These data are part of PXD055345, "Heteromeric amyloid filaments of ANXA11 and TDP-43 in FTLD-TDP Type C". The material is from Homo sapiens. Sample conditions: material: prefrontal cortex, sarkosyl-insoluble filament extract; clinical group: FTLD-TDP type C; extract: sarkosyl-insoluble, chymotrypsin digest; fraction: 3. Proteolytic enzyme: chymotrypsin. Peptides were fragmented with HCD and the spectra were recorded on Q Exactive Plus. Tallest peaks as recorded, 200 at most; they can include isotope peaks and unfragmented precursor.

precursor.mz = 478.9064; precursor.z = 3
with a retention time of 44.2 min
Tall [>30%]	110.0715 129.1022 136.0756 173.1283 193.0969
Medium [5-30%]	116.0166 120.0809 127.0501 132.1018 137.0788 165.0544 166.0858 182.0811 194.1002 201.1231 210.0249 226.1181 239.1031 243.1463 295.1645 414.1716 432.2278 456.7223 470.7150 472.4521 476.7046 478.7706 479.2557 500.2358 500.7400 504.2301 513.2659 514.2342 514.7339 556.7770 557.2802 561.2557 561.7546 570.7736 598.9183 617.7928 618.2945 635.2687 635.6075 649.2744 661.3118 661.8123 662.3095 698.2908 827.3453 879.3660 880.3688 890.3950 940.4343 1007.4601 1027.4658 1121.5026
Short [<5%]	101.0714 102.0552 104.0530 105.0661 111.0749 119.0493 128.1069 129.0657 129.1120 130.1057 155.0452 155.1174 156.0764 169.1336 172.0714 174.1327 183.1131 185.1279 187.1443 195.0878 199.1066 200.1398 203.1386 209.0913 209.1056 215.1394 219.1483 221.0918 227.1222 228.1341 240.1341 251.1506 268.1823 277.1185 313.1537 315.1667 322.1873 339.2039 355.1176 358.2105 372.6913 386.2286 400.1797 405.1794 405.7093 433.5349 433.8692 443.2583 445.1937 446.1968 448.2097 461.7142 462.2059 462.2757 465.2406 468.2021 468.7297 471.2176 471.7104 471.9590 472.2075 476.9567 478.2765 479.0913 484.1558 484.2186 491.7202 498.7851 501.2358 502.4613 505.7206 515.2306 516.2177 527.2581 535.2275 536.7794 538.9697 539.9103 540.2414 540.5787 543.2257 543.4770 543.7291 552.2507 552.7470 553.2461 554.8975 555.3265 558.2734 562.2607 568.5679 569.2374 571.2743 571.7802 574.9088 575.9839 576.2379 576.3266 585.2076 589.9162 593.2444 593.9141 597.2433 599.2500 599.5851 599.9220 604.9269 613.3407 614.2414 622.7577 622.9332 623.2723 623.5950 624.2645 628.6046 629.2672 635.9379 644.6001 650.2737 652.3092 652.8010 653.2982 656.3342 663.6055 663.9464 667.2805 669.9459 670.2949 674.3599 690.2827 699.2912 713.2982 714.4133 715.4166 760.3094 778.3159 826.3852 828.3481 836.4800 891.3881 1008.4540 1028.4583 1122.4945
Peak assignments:
- y1 +Y, 182.0811
- y2 +I, 295.1645
- y3 +H, 432.2278
- y5 +GC(cam), 649.2744
- y6 +E, 778.3159
- y7 +T, 879.3660
- y8 +K, 1007.4601
- y8++, 504.2301
- y9 +N, 1121.5026
- y9++, 561.2557
- y10++ +I, 617.7928
- y11++ +S, 661.3118
- b2 +IS, 201.1231
- b10++, 570.7736
- y6-H2O, 760.3094
- y9-H2O++, 552.2507
- y9-NH3++, 552.7470
- y11-H2O++, 652.3092
- y11-NH3++, 652.8010
- b2-H2O, 183.1131
- a2, 173.1283
- internal-IN-CO, 200.1398
- internal-IN, 228.1341
- internal-NK, 243.1463
- internal-HI, 251.1506
- internal-SIN, 315.1667
- internal-GC(cam)H, 355.1176
- internal-SINK, 443.2583
- internal-GC(cam)HI, 468.2021
- immonium E, 102.0552
- immonium H, 110.0715
- immonium Y, 136.0756
- immonium H isotope, 111.0749
- immonium Y isotope, 137.0788
- a2 isotope, 174.1327
- y9-NH3++ isotope, 553.2461
- y9++ isotope, 561.7546
- y9++ 2nd isotope, 562.2607
- b10++ isotope, 571.2743
- b10++ 2nd isotope, 571.7802
- y10++ isotope, 618.2945
- y5 isotope, 650.2737
- y11-NH3++ isotope, 653.2982
- y11++ isotope, 661.8123
- y11++ 2nd isotope, 662.3095
- y7 isotope, 880.3688
Match: ISINKTEGC(cam)HIY (0.99)
Elemental formula: C62H99N17O20S | Calculated monoisotopic mass: 1433.6973 Da | Backbone bonds with an ion: 10 of 11 | Protein: Adenylyl cyclase-associated protein 2 (CAP2, P40123) | Protein positions: 411-422 | Protein's organism: Homo sapiens | Observed mass: 1433.697 Da | Cleavage: one end was not made by the enzyme